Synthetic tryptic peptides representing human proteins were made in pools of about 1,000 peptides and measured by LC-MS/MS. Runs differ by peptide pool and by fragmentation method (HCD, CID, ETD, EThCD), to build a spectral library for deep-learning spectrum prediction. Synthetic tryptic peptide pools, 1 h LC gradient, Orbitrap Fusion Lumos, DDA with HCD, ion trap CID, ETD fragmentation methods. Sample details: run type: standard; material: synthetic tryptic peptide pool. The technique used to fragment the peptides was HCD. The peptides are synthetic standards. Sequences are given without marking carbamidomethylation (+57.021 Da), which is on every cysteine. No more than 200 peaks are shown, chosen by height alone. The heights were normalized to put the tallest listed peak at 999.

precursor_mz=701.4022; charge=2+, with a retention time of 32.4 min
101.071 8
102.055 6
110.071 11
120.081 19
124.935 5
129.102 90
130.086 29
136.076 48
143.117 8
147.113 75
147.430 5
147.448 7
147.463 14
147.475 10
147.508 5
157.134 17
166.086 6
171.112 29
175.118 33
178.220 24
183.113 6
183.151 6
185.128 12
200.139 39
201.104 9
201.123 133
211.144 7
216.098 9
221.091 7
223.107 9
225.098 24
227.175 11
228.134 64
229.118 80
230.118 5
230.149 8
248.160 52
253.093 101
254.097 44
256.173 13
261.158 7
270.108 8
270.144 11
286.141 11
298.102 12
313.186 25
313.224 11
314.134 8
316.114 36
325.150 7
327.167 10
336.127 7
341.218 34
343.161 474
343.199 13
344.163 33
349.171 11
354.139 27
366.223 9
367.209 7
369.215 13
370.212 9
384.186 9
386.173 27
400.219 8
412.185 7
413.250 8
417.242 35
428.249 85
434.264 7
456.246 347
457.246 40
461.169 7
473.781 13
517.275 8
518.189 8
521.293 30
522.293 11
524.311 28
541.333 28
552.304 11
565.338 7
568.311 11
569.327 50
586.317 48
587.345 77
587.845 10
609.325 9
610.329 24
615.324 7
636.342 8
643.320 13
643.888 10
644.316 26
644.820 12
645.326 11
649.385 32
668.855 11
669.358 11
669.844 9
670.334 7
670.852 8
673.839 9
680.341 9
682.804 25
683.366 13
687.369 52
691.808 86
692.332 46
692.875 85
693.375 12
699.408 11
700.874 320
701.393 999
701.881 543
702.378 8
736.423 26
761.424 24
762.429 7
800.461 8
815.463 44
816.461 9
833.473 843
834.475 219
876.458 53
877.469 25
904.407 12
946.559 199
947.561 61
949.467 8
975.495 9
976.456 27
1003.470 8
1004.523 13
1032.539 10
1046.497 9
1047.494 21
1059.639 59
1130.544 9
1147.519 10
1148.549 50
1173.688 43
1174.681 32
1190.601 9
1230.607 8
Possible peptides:
1) DINLLPSKSSVTK (near certain)
Matched intensity: 64% | Backbone bonds with an ion: 11 of 12 | Neutral mass: 1400.790 Da | Specificity: one end was not made by the enzyme | Residues the ladder does not order: S10-V11
Ions assigned: 701.393 prec^2 | 833.473 y(8) | 343.161 b(3) | 456.246 b(4) | 834.475 y(8) 13C | 946.559 y(9) | 201.123 a(2) | 129.102 y(1)-H2O | 428.249 a(4) | 229.118 b(2) | 587.345 y(11)^2 | 147.113 y(1) | 228.134 internal IN | 947.561 y(9) 13C | 1059.639 y(10) | 248.160 y(2) | 569.327 b(5) | 586.317 internal PSKSSV | 815.463 y(8)-H2O | 1173.688 y(11) | 457.246 b(4) 13C | 200.139 internal IN-CO | 417.242 y(8)^2 | 341.218 internal INL | 344.163 b(3) 13C | 649.385 y(6) | 1174.681 y(11) 13C | 521.293 y(5) | 130.086 y(1)-NH3 | 541.333 a(5) | 736.423 y(7) | 313.186 internal PSK | 473.781 y(9)^2 | 552.304 b(5)-NH3 | 227.175 internal LL | 522.293 y(5) 13C | 587.845 y(11)^2 13C | 643.888 y(12)^2 | 816.461 y(8)-H2O 13C | 230.149 y(2)-H2O | 400.219 internal PSKS | 434.264 y(4) | 325.150 b(3)-H2O | 211.144 internal LP | 183.151 internal LP-CO | 230.118 b(2) 13C